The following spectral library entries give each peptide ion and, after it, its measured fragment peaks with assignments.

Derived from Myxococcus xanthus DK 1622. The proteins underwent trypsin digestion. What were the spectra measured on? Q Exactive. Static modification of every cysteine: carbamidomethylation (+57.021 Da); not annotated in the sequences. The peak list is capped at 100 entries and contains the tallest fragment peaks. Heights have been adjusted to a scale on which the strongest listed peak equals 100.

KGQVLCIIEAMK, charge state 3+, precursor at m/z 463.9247
101.071	7	Q immonium
102.055	6	E immonium
104.053	17	M immonium
110.072	7	?
116.017	21	?
120.081	24	?
127.087	5	?
129.102	44	y_1-H2O
130.086	20	y_1-NH3
131.118	5	?
133.043	100	C(cam) immonium
136.076	5	?
141.102	16	?
147.113	46	y_1
169.097	50	b_2-NH3
169.133	10	?
172.072	16	?
173.129	5	?
175.119	23	?
183.113	8	?
183.149	14	?
184.618	4	?
185.165	5	?
186.087	8	?
186.124	8	b_2
187.144	38	?
193.132	14	?
197.129	6	?
197.165	7	?
199.181	13	?
201.087	13	?
203.121	5	?
211.144	4	?
215.138	12	?
227.176	11	?
228.135	5	?
229.130	7	?
233.165	12	?
240.136	8	?
243.134	18	?
246.127	23	?
254.186	7	?
260.142	5	y_2-H2O
261.160	12	?
263.671	12	b_5++
274.121	16	?
278.153	34	y_2
280.164	5	?
282.181	18	?
285.156	17	internal-GQV
288.203	5	?
296.166	5	y_5++
297.155	14	b_3-NH3
298.182	4	?
314.172	41	internal-IEA
324.169	14	?
349.191	44	y_3
353.218	15	?
356.219	7	internal-IIE
361.026	9	?
368.230	5	?
385.256	16	a_4
387.204	5	internal-LCI
396.224	14	b_4-NH3
398.239	4	internal-GQVL
413.251	75	b_4
427.255	13	internal-IIEA
440.226	8	?
459.265	6	?
460.221	19	y_4-H2O
472.288	7	?
474.270	7	?
478.233	48	y_4
481.313	4	?
498.343	13	a_5
509.310	9	b_5-NH3
515.806	5	?
521.309	9	?
526.334	56	b_5
543.362	12	?
550.276	9	?
553.313	8	?
585.408	7	?
587.294	7	?
591.317	69	y_5
593.317	5	?
595.355	11	?
647.334	56	?
656.451	11	?
669.338	4	b_6-NH3
674.384	10	?
686.366	39	b_6
687.390	16	?
704.401	32	y_6
760.416	5	?
771.454	5	a_7
786.485	7	?
799.452	16	b_7
864.429	22	y_7
917.522	7	?
Estimated confidence: 0.99

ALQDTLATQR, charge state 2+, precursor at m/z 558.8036
84.045	37	Q-NH3 immonium
84.081	32	?
86.097	100	L/I immonium
101.071	55	Q immonium
101.108	4	?
102.056	17	?
110.072	33	?
112.087	10	R-NH3 immonium
115.087	8	?
116.071	4	?
120.081	34	?
127.087	8	?
129.066	5	?
129.102	40	?
130.086	7	?
136.076	19	?
147.113	12	?
155.081	37	?
157.097	6	?
157.134	56	a_2
158.092	11	y_1-NH3
159.077	8	?
167.081	8	?
171.149	16	?
173.128	5	?
175.119	62	y_1
181.061	5	?
181.097	9	?
185.092	11	?
185.128	21	b_2
185.165	6	?
195.076	4	?
199.071	4	?
199.145	6	?
199.181	5	?
208.108	5	?
209.092	15	?
213.160	6	?
218.150	8	?
226.083	4	?
226.155	8	?
227.066	14	?
228.134	5	?
240.098	5	?
244.093	9	?
245.077	6	?
246.156	16	?
249.123	13	?
252.099	12	?
254.149	10	?
259.075	5	?
270.108	10	?
278.115	5	?
286.148	4	y_2-NH3
297.120	6	?
298.103	14	?
303.179	6	y_2
304.163	8	?
315.130	10	?
326.171	5	?
342.207	6	?
384.188	5	?
392.699	10	?
396.177	5	?
404.225	15	y_3
410.173	6	?
417.244	15	?
426.162	6	?
457.738	20	y_8-H2O++
475.260	27	y_4
546.287	16	?
549.801	17	p-H2O++
574.356	5	?
581.231	4	?
588.347	14	y_5
625.294	11	?
656.341	5	?
657.322	9	?
674.345	21	?
682.283	4	?
689.394	21	y_6
703.376	7	?
731.401	6	?
738.379	16	?
757.395	5	?
768.352	6	?
785.379	12	?
786.407	5	y_7-H2O
802.402	10	?
804.422	34	y_7
818.402	7	?
837.447	9	?
839.354	8	?
863.465	12	?
873.442	7	?
874.460	9	?
915.453	9	y_8-NH3
917.463	9	?
932.482	21	y_8
987.549	4	?
Estimated confidence: 0.99

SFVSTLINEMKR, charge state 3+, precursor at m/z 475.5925
102.055	2	E immonium
104.053	10	M immonium
116.071	3	?
120.081	29	F immonium
124.112	4	?
129.102	35	?
130.065	6	?
130.086	4	?
132.081	5	?
135.080	3	?
143.045	5	?
143.082	3	?
144.081	4	?
147.113	8	?
159.092	36	?
159.111	4	?
161.092	4	?
162.091	8	?
163.112	15	?
169.097	2	?
169.134	35	?
171.076	3	?
175.119	14	y_1
183.149	7	?
187.087	4	?
187.108	6	?
187.144	9	?
189.087	6	?
197.128	4	?
198.128	5	?
199.181	7	?
201.069	3	?
203.102	2	?
207.113	100	a_2
211.144	2	?
215.139	7	?
217.137	26	?
219.079	3	?
219.150	4	?
227.175	4	?
231.097	9	?
235.108	27	b_2
245.132	5	?
247.075	8	?
252.134	2	?
255.149	2	?
257.197	2	?
270.145	9	?
272.176	7	?
274.118	22	?
275.208	11	?
276.171	17	?
284.104	6	?
284.160	10	?
300.171	6	?
302.114	27	?
302.167	4	?
303.214	2	y_2
316.166	3	b_3-H2O
326.172	4	?
339.174	2	y_5++
344.180	3	?
360.159	9	?
378.166	5	?
383.230	3	?
395.716	4	y_6++
415.197	10	?
422.276	12	?
433.154	14	?
434.254	4	y_3
452.257	8	y_7++
493.775	3	y_8-H2O++
502.782	6	y_8++
518.244	6	?
524.293	2	?
528.283	2	?
532.811	2	?
533.309	3	?
546.235	5	?
546.299	11	y_9++
551.319	7	?
563.295	6	y_4
595.834	5	y_10++
652.367	31	?
659.321	3	?
660.316	6	y_5-NH3
677.340	29	y_5
740.381	5	?
765.451	23	?
770.390	5	?
773.393	3	y_6-NH3
788.403	4	?
790.423	24	y_6
853.467	3	?
878.535	16	?
903.509	10	y_7
1004.559	5	y_8
1064.620	3	?
1091.586	3	y_9
1179.638	3	?
Estimated confidence: 0.99

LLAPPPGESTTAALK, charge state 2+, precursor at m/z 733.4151
101.071	2	?
102.055	1	E immonium
104.053	10	?
110.072	5	?
115.087	2	?
120.081	19	?
126.055	17	?
127.086	2	internal-PG-CO
129.103	18	y_1-H2O
130.086	7	y_1-NH3
136.075	8	?
141.102	17	internal-AP-CO
143.118	10	?
147.113	15	y_1
155.082	2	internal-PG
167.118	7	internal-PP-CO
169.098	17	internal-AP
171.113	16	?
175.119	13	?
185.129	1	internal-LA
187.071	2	internal-GE
187.108	4	?
195.113	13	internal-PP
199.109	2	?
199.181	23	a_2
201.087	2	?
201.123	2	?
211.144	2	?
215.140	1	?
219.114	4	?
219.149	20	?
227.175	36	b_2
232.141	2	?
247.144	15	?
251.121	3	?
257.132	8	?
260.197	5	y_2
266.149	2	internal-APP
279.117	5	?
280.203	2	b_3-H2O
282.181	2	internal-LAP
298.212	8	b_3
302.152	11	?
310.177	6	?
318.184	2	?
333.190	4	?
350.154	9	?
359.133	2	?
373.193	2	?
389.221	2	?
403.205	23	?
407.197	2	?
417.174	6	?
421.187	5	?
435.187	5	?
449.220	4	?
471.734	2	?
478.225	2	?
487.761	19	y_10++
491.248	1	?
492.260	2	?
503.736	14	?
518.231	12	?
520.260	7	?
529.261	2	?
532.245	2	?
536.288	80	y_11++
584.814	100	y_12++
590.325	6	?
610.293	2	?
620.328	2	y_13++
633.261	2	?
705.347	2	?
741.350	2	?
762.367	9	?
763.387	5	?
767.428	5	?
791.330	6	?
812.381	5	?
838.396	2	?
848.350	31	?
877.459	5	y_9
909.419	6	?
925.466	4	?
942.464	5	?
947.417	16	?
948.407	5	?
974.515	26	y_10
976.513	2	?
1006.458	2	?
1018.453	11	?
1022.506	2	?
1053.541	2	?
1056.506	5	?
1071.568	38	y_11
1120.499	7	?
1156.584	2	?
1165.513	5	?
1168.629	17	y_12
1239.656	4	y_13
Estimated confidence: 0.99

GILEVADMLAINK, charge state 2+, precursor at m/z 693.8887
101.071	9	?
102.055	10	E immonium
104.053	12	M immonium
110.071	11	?
120.081	100	?
129.102	44	y_1-H2O
130.086	6	y_1-NH3
136.076	21	?
143.118	65	a_2
147.113	17	y_1
157.133	5	?
159.077	3	?
159.091	7	?
169.097	3	?
169.133	9	?
171.113	69	b_2
173.092	3	?
173.128	7	?
175.119	33	?
183.113	5	?
183.148	7	?
185.128	7	?
185.165	6	?
187.072	5	?
187.144	16	?
193.097	3	?
197.129	3	?
201.086	5	?
201.124	20	?
211.145	3	?
215.139	32	?
217.136	7	?
221.129	2	?
225.160	3	?
226.118	8	?
227.175	7	?
228.133	5	?
229.118	6	?
233.164	6	?
235.119	6	?
239.175	11	?
240.134	2	?
242.149	5	?
243.134	70	?
244.131	11	y_2-NH3
245.131	7	?
247.074	5	?
261.156	48	y_2
262.156	2	?
267.149	58	?
270.180	5	?
284.197	46	b_3
286.139	7	internal-VAD
295.144	27	?
296.196	3	?
299.171	3	internal-AIN
300.155	11	internal-EVA
318.110	3	internal-ADM
330.179	2	?
338.243	3	?
342.201	12	internal-LEV
353.216	7	?
360.158	7	internal-DML
371.190	5	?
374.240	24	y_3
385.244	8	a_4
399.222	8	?
413.239	21	b_4
419.246	10	?
431.195	16	internal-ADML
445.277	33	y_4
470.261	3	?
484.314	3	?
502.229	20	?
530.263	3	?
534.267	8	?
544.282	3	?
556.346	5	?
558.360	13	y_5
601.298	9	?
611.288	3	?
615.314	6	?
649.293	7	?
684.410	10	?
689.405	14	y_6
730.341	6	?
778.333	13	?
804.426	23	y_7
805.419	9	?
843.421	3	?
875.466	54	y_8
891.426	10	?
974.533	40	y_9
978.458	30	?
1031.598	5	?
1085.566	3	y_10-H2O
1091.543	21	?
1103.566	23	y_10
1176.585	2	?
1216.651	7	y_11
Estimated confidence: 0.99

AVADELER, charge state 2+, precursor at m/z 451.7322
66.506	1	?
66.510	9	?
70.066	19	?
72.082	62	V immonium
74.061	6	?
83.061	3	?
84.045	3	E-H2O immonium
84.082	2	?
86.097	34	L/I immonium
90.056	3	?
100.076	9	?
101.072	9	?
102.056	3	E immonium
104.053	2	?
110.060	2	?
110.072	2	?
112.087	2	R-NH3 immonium
115.087	5	?
116.071	2	?
120.081	17	?
127.087	9	?
129.102	4	?
131.082	3	?
136.076	31	?
141.066	2	?
143.118	100	a_2
145.097	13	?
147.077	2	?
155.082	5	?
158.093	3	y_1-NH3
159.077	6	internal-AD-CO
161.092	2	?
171.113	36	b_2
173.092	6	?
175.072	1	?
175.119	25	y_1
187.072	4	internal-AD
207.113	8	?
230.113	1	?
237.124	6	?
242.149	3	b_3
247.108	2	?
249.124	2	?
257.161	2	?
265.117	3	?
269.124	2	?
270.145	2	?
274.188	11	?
287.136	3	y_2-NH3
293.112	4	?
297.632	1	?
298.134	3	?
298.679	2	?
299.180	2	?
299.682	2	?
304.161	2	y_2
308.158	6	?
316.113	4	internal-ADE
417.246	6	y_3
427.186	2	?
429.199	2	internal-ADEL
437.251	8	?
519.295	2	?
546.288	15	y_4
548.281	2	?
566.293	11	?
615.309	9	?
618.363	2	?
619.371	3	?
661.316	13	y_5
729.354	11	?
732.352	51	y_6
747.432	3	?
831.412	2	?
Estimated confidence: 0.99